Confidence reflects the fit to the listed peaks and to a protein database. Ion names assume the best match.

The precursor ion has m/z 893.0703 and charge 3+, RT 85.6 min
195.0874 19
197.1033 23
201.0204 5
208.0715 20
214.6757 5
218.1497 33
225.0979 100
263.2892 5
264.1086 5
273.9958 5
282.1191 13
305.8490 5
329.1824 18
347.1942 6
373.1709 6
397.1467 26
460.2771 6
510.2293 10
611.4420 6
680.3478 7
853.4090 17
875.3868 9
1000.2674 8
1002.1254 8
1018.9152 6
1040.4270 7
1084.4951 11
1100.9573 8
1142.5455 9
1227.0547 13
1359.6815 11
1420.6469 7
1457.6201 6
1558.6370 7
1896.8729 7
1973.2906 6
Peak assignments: 195.09 -> internal HG, 197.10 -> a2, 218.15 -> y2, 225.10 -> b2, 264.11 -> b3-18, 282.12 -> b3, 329.18 -> y3-18, 347.19 -> y3, 373.17 -> internal GDLS, 397.15 -> b4, 460.28 -> y4, 510.23 -> b5, 680.35 -> y12^2+, 1040.43 -> b10, 1084.50 -> y19^2+, 1100.96 -> b20-17^2+, 1227.05 -> y22^2+, 1359.68 -> y12
Matches:
  SHGDLSENAEYDAAREEQSQLEAK, probability 0.90
Modified residues: none | Theoretical neutral mass: 2676.1899 Da | Error: -0.3 ppm | Bond coverage: 9 of 23 | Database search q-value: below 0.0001 | Protein: Transcription elongation factor GreA (greA, Q8KCH5) | Neutral mass: 2676.189 Da

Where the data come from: Source organism: Chlorobaculum tepidum TLS. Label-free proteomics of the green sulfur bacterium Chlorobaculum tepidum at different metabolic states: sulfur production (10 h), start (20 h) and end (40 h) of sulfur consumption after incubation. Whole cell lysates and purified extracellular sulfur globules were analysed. Sample conditions: material: whole cell lysate; time: 20 hours post incubation. Digestion enzyme: trypsin. Fragmentation was carried out by HCD.